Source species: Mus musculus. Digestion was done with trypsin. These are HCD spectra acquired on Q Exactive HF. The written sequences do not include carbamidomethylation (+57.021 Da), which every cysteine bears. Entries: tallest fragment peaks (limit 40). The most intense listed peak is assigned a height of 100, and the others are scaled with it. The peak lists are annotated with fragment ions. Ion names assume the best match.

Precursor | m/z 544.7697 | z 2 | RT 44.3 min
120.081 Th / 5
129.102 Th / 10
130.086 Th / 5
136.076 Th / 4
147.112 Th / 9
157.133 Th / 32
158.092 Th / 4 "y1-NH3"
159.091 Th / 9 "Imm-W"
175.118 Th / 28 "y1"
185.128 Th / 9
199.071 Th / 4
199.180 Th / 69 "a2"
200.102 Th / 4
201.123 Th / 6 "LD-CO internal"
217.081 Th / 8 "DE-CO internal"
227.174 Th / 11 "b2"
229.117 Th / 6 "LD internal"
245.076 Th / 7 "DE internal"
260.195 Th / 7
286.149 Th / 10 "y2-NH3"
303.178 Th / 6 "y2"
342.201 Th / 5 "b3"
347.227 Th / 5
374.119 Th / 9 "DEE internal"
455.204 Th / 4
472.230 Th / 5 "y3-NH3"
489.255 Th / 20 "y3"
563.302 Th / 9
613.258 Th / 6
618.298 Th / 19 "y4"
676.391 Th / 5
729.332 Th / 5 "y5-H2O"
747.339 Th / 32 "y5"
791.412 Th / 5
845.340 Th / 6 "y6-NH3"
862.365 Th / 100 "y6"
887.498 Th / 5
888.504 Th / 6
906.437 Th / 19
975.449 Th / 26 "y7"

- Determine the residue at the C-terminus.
  It is arginine (R).

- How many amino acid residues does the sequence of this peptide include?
  It contains 8 residues.

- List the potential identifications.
  LLDEEWQR
Probability: 0.99